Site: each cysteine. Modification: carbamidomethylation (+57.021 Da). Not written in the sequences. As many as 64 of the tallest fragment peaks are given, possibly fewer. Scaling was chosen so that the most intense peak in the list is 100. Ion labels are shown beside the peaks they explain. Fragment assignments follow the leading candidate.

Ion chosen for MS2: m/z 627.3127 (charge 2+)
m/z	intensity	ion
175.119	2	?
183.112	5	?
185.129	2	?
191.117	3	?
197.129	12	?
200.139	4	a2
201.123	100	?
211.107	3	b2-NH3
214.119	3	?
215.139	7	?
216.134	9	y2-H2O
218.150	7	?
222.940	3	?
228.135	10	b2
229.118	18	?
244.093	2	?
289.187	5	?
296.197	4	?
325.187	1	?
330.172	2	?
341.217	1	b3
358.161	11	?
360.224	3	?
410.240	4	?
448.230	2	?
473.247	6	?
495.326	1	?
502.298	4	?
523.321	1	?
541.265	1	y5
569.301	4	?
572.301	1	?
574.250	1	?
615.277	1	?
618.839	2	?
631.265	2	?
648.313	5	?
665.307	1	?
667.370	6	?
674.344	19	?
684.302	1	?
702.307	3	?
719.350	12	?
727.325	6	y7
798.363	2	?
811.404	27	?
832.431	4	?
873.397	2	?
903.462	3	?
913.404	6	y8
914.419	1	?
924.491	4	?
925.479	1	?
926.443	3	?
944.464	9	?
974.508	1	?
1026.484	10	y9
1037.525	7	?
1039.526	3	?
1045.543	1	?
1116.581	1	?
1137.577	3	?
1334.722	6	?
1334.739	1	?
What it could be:
1. VQLWGEYSGSK: good
PTMs: none
Chemical formula: C57H84N14O18
Calculated mass: 1252.6088 Da
Share of listed intensity explained: 13%
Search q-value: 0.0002
Order taken from the database: V1-Q2, G5-E6, Y7-K11

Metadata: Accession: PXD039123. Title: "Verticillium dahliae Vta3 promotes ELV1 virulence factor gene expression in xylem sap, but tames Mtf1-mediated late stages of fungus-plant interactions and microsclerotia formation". organism=Verticillium dahliae JR2. Experimental condition: strain: JR2; material: mycelium; medium: potato dextrose medium; time: 5 days growth; extract: GFP-Trap pull-down eluate. For digestion, trypsin was used. Measured on Q Exactive HF. The peak lists were processed by MaxQuant, which moves fragments of known charge to their 1+ m/z.